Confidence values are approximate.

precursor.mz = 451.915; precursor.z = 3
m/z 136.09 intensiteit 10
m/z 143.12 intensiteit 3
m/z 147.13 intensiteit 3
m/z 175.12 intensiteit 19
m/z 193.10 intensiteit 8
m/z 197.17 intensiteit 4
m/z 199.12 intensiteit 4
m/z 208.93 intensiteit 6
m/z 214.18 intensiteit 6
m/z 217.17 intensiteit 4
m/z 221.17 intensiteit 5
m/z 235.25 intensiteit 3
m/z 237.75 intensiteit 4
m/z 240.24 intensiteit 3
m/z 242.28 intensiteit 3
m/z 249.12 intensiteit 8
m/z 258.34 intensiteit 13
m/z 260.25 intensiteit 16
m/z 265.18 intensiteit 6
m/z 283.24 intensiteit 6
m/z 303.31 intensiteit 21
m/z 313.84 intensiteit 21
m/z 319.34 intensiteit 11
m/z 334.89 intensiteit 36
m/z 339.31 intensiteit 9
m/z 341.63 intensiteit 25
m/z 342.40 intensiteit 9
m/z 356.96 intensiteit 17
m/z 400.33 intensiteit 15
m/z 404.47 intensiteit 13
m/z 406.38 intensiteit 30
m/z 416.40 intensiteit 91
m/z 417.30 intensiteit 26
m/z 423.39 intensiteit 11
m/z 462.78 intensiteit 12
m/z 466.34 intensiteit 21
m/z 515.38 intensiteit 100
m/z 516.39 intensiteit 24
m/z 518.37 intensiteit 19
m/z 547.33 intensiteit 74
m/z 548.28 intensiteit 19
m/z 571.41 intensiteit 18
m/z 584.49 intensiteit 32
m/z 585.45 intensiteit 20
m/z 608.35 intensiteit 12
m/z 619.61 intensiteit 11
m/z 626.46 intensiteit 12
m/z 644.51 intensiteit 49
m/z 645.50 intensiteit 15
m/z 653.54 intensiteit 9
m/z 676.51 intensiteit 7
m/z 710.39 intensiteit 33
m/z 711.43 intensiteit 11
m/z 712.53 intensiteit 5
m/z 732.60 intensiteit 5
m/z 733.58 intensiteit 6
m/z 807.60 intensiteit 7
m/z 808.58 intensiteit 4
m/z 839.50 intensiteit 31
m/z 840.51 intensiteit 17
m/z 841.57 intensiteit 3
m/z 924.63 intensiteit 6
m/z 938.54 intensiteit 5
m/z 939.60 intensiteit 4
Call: GRDAFYEVLKR (confidence 0.99)
PTMs: none
Formula: C61H96N18O17
Calculated mass: 1352.7201 Da
Share of listed intensity explained: 59%
Bond coverage: 8 of 10
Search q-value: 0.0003
Measured neutral mass: 1352.723 Da
Residues the ladder does not order: G1-R2, D3-A4
Fragment matches: y4 (515.38); y3 (416.40); b5 (547.33); y5 (644.51); b6 (710.39); b7 (839.50); y3 M+1 (417.30); y4 M+1 (516.39); y2 (303.31); y1 (175.12); b5 M+1 (548.28); b7 M+1 (840.51); y5 M+1 (645.50); b4 (400.33); y6++ (404.47); y4++ (258.34); y5-H2O (626.46); b6 M+1 (711.43); imm. Y (136.09); y6 (807.60); b5-H2O++ (265.18); y3++ (208.93); b2 (214.18); b8 (938.54); y6 M+1 (808.58); b2-NH3 (197.17)

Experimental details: organism=Homo sapiens. The sample: strain: MDA-MB-231; material: cells; extract: avidin pulldown of biotinylated proteins. Peptides were produced with trypsin as the protease. The instrument in this experiment was LTQ Orbitrap Velos. Fragment m/z values are accurate only to about 0.5.